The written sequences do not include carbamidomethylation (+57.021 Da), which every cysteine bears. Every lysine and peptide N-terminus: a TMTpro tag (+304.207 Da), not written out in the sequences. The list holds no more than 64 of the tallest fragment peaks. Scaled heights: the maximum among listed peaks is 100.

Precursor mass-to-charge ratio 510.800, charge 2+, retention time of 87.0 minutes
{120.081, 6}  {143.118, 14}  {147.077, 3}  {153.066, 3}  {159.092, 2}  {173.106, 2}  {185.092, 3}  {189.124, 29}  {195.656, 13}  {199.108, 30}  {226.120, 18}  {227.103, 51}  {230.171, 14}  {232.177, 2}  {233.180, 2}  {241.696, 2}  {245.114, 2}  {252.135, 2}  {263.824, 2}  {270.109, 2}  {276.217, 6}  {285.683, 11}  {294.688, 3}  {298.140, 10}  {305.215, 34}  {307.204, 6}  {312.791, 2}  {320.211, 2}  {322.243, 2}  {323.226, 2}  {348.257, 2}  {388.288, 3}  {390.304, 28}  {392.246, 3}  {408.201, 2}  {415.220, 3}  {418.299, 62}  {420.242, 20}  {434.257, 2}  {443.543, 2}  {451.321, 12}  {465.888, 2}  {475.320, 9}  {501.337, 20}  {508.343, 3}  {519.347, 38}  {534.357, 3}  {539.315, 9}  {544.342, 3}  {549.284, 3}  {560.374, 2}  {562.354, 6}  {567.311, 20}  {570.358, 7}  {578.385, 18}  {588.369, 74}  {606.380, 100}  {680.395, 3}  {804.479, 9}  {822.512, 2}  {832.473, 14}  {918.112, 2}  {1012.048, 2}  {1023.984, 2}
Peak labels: [(185.092, "internal SP"), (189.124, "y2"), (199.108, "internal PE-CO"), (227.103, "internal PE"), (298.140, "internal PEA"), (305.215, "intact tag"), (390.304, "a1"), (415.220, "y4"), (418.299, "b1"), (501.337, "b2-H2O"), (519.347, "b2"), (578.385, "a3"), (588.369, "b3-H2O"), (606.380, "b3"), (804.479, "a5"), (832.473, "b5")]
Matches: {"ITSPEAV": "65%"}

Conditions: The specimen is from Rattus norvegicus. Conditions of this sample: material: whole brain. Proteolysis was carried out with trypsin. Acquired on Orbitrap Fusion with HCD.